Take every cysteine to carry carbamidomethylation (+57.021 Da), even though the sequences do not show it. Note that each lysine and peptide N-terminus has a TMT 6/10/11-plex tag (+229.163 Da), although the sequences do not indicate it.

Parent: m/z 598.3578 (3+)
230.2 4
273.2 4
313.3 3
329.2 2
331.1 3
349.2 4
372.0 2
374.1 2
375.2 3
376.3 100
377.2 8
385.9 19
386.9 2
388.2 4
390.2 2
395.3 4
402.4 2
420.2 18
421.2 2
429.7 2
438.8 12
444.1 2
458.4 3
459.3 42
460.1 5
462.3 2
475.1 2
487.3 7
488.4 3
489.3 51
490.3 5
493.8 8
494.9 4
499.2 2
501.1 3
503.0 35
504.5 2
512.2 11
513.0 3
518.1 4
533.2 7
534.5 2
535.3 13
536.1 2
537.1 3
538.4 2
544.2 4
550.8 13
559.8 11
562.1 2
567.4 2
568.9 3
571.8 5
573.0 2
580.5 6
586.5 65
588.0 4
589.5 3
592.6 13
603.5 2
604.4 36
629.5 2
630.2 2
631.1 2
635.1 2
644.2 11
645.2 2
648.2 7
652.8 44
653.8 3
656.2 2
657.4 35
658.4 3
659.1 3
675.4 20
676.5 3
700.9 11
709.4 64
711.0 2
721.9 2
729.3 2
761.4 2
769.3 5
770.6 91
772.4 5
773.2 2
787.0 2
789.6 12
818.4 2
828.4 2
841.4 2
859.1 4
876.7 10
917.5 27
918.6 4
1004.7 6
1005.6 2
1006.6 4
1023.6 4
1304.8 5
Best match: GSIGLIFSNADLK
P(correct): 99%
Mods: only the fixed ones | Elemental formula: C76[13C]8H139N17[15N]2O23 | Calculated monoisotopic mass: 1792.0500 Da | Precursor mass error: +0.9 ppm | Cleavages seen: 9 of 12 | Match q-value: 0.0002 | Source protein: 60S acidic ribosomal protein P0 (PAPYR_723, A0ABQ8UW67) | Taxon: Paratrimastix pyriformis
Peak annotations:
376.3: y1
770.6: b6
586.5: b10-H2O 2+
709.4: b12 2+
489.3: y2
652.8: b11 2+
459.3: b7 2+ or a3
604.4: y3
503.0: b8 2+
657.4: b5
917.5: b7
675.4: y4
385.9: b6 2+
550.8: b9-H2O 2+
592.6: parent-H2O 3+
789.6: y5
438.8: y6 2+
512.2: y7 2+
700.9: b12-H2O 2+ or b12-NH3 2+
559.8: b9 2+ or y8-H2O 2+
876.7: y6
493.8: b8-H2O 2+
377.2: y1 13C
487.3: b3
1004.7: b8
490.3: y2 13C
1304.8: b11
918.6: b7 13C
1023.6: y7
395.3: y5 2+
1006.6: y7-NH3
568.9: y8 2+
488.4: b3 13C
676.5: y4 13C
1005.6: b8 13C

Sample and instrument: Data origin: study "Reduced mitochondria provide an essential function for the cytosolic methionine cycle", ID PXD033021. The material is from Paratrimastix pyriformis. Conditions of this sample: material: cells; tmt channels: differential centrifugation subcellular fractions (LOPIT). Proteins were proteolysed with trypsin. Instrument = Orbitrap Fusion; fragmentation = CID. MS2 resolution: low (0.5 m/z tolerance).